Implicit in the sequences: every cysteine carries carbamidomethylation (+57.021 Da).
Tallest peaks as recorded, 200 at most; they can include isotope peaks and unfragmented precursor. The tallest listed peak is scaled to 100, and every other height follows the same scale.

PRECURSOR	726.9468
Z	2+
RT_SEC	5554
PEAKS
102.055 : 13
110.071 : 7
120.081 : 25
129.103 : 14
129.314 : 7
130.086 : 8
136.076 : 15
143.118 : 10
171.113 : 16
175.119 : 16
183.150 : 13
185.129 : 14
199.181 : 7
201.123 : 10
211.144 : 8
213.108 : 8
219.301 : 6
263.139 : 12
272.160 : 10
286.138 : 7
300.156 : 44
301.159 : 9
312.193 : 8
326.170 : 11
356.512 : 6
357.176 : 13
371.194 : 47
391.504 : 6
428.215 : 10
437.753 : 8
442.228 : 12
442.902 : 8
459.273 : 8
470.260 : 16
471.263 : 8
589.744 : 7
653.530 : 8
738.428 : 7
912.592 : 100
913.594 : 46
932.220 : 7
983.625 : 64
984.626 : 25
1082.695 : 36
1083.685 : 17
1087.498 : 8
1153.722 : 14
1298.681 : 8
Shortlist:
1. ADIAVAPLTITLVR | 90%
Modifications: none | Chemical formula: C66H117N17O19 | Calculated monoisotopic mass: 1451.8712 Da | Matched intensity: 64% | Bonds covered: 5 of 13 | Species: Mus musculus | Residues the ladder does not order: A1-I3, P7-V13
Fragment matches: int(AV-CO) 143.118 | int(AV) 171.113 | y1 175.119 | int(PL-CO) 183.150 | int(IA) 185.129 | int(PL) 211.144 | a3 272.160 | b3 300.156 | b3 iso1 301.159 | int(PLT) 312.193 | b4 371.194 | b5 470.260 | b5 iso1 471.263 | y8 912.592 | y8 iso1 913.594 | y9 983.625 | y9 iso1 984.626 | y10 1082.695 | y11 1153.722

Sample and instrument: Sample source (organism): Mus musculus. Sample details: material: brain tryptic digest; dose: 100 ng peptide injected. Proteins were cut into peptides with trypsin. Which instrument and fragmentation? Q Exactive and HCD.